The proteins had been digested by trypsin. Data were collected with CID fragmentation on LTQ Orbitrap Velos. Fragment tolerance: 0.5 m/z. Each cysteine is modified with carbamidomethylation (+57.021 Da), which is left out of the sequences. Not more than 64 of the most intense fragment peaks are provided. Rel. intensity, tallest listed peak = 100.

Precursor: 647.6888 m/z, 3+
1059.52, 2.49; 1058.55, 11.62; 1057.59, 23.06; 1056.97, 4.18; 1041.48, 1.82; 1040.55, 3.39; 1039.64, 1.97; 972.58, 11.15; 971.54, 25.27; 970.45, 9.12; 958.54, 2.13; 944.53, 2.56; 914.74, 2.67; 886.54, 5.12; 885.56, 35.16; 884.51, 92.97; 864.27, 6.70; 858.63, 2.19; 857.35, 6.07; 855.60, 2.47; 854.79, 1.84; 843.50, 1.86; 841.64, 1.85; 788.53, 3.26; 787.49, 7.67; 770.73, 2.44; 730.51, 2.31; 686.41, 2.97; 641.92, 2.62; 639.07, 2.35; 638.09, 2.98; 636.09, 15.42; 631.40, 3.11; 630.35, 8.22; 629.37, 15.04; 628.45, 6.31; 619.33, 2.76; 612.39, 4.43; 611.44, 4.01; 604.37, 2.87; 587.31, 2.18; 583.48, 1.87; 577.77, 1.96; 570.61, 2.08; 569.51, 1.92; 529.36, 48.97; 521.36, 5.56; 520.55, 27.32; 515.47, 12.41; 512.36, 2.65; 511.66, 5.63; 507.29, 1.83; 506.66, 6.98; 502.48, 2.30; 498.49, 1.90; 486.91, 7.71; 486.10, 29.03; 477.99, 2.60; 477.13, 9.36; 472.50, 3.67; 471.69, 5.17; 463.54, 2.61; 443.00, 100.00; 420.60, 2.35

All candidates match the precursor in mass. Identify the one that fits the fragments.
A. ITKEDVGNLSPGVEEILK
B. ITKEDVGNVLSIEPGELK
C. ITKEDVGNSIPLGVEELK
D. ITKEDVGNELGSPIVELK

ITKEDVGNLSPGVEEILK, labeled A. Count the b and y ions that match: 20 for A, 8 for B, 15 for C and 9 for D.

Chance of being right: 0.99
Peaks accounted for:
- 730.51: y6
- 787.49: y7 +G
- 884.51: y8 +P
- 443.00: y8(2+)
- 971.54: y9 +S
- 628.45: y12(2+) +GNL
- 587.31: b5
- 686.41: b6 +V
- 857.35: b8 +GN
- 970.45: b9 +L
- 1057.59: b10 +S
- 529.36: b10(2+)
- 520.55: b10-H2O(2+)
- 486.10: b9(2+) or y9(2+)
- 788.53: y7 M+1
- 885.56: y8 M+1
- 972.58: y9 M+1
- 1058.55: b10 M+1